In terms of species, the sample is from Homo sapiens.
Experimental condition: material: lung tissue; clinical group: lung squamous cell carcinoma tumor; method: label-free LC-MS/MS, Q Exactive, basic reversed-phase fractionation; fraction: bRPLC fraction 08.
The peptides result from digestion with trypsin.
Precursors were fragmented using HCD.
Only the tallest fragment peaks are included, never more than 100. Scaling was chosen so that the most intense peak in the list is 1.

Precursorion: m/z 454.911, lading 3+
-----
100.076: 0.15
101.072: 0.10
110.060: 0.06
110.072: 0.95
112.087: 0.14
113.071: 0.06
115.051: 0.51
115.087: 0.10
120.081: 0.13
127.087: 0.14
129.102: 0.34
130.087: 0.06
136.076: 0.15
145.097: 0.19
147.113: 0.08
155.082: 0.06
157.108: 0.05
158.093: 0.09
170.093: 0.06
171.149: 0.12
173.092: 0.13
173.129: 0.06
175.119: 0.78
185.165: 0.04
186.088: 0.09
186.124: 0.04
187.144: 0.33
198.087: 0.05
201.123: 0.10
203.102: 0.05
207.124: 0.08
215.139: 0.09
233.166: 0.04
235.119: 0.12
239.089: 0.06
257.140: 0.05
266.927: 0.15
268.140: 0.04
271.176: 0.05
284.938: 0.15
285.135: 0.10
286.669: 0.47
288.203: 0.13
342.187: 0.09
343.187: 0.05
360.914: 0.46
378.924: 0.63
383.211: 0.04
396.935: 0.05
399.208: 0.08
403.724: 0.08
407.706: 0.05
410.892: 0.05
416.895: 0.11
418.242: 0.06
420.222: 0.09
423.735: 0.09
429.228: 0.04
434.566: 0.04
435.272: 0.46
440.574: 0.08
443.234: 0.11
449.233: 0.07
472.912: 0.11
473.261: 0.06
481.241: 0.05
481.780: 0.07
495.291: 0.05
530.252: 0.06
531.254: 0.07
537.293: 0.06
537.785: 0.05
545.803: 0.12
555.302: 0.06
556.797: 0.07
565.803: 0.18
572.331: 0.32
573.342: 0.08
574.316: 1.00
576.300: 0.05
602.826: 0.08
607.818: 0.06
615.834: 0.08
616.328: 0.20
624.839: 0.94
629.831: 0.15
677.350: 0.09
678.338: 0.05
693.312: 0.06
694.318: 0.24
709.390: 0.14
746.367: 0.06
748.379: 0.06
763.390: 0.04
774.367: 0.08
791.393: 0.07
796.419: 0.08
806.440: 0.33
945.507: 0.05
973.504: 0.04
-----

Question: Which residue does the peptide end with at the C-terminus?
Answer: The residue is arginine (R).

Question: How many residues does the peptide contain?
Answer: Its length is 11 residues.

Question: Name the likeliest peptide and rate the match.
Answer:
#1 [+43.0058]-ATGQRPHHFLR - 99%

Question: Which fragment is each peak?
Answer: y1 at 175.119; y2 at 288.203; y3 at 435.272; y4 at 572.331; y4^2 at 286.669; y5 at 709.390; y6 at 806.440; y6^2 at 403.724; y7^2 at 481.780; y8^2 at 545.803; y9^2 at 574.316; y9^3 at 383.211; y10^2 at 624.839; y10^3 at 416.895; b1 at 115.051; b7 at 791.393; y1-H2O at 157.108; y1-NH3 at 158.093; y2-NH3 at 271.176; y3-NH3 at 418.242; y4-NH3 at 555.302; y7-NH3^2 at 473.261; y8-NH3^2 at 537.293; y9-NH3^2 at 565.803; y10-H2O^2 at 615.834; y10-NH3^2 at 616.328; b2-H2O at 198.087; b7-NH3 at 774.367; prec-NH3^3 at 449.233; int. GQ at 186.088; int. PH-CO at 207.124; int. PH at 235.119; int. HF-CO at 257.140; int. HF at 285.135; int. GQR at 342.187; int. TGQR at 443.234; Imm-Q at 101.072; Imm-H at 110.072; Imm-R-NH3 at 112.087; Imm-F at 120.081